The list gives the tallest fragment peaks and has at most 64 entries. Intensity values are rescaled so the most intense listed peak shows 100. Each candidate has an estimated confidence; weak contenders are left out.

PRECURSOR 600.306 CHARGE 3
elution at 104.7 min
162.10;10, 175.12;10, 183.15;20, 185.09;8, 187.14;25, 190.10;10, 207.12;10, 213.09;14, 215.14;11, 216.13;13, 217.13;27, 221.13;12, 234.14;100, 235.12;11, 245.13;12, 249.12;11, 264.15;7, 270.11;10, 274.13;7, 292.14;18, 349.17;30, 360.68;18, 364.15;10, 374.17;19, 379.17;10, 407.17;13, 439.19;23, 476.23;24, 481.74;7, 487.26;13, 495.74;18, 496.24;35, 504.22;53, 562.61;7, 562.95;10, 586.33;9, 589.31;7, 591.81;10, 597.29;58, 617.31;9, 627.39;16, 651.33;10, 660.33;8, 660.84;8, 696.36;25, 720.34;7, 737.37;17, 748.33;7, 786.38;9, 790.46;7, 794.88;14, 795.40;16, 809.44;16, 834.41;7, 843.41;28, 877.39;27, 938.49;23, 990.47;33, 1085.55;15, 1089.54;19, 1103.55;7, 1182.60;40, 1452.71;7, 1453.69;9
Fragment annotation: 234.14 y2+; 349.17 y3+; 496.24 y4+; 597.29 y5+; 696.36 y6+; 809.44 y7+; 938.49 y8+; 1085.55 y9+; 1182.60 y10+; 591.81 y10++; 660.33 y11++; 737.37 y13++; 794.88 y14++; 843.41 y15++; 562.61 y15+++; 617.31 b6+; 990.47 b9+; 495.74 b9++; 1103.55 b10+; 216.13 y2-H2O+; 651.33 y11-H2O++; 786.38 y14-NH3++; 834.41 y15-H2O++; 183.15 a2+; 589.31 a6+; 185.09 internal PD-CO; 207.12 internal PH-CO; 213.09 internal PD; 217.13 internal PF-CO; 221.13 internal TF-CO; 235.12 internal PH; 245.13 internal PF; 249.12 internal TF; 270.11 internal PDG; 292.14 internal GPH; 364.15 internal TFD; 374.17 internal PFE; 407.17 internal DGPH; 487.26 internal PFEL; 504.22 internal PDGPH; 586.33 internal PFELV; 562.95 y15+++ M+1
Top candidate: LPDGPHPFELVTFDSK (confidence 0.99)
Modified residues: none
Calculated mass: 1797.8938 Da
Explained intensity: 74%
Bonds covered: 13 of 15
Source protein: ABC-type transporter, periplasmic component: HAAT family (Rmet_0920, Q1LPX0)
Organism: Cupriavidus metallidurans
Observed mass: 1797.896 Da
Residues the ladder does not order: G4-P5, S15-K16

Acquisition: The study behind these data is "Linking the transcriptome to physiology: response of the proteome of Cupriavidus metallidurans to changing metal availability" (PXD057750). The sample analysed here came from Cupriavidus metallidurans CH34. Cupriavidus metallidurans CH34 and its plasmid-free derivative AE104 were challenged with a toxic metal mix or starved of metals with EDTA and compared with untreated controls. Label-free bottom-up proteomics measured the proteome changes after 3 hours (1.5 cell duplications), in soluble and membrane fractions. Conditions of this sample: medium: Tris-buffered mineral salt medium with sodium gluconate. Enzyme used for proteolysis: trypsin. Acquired on Orbitrap Exploris 480 with HCD.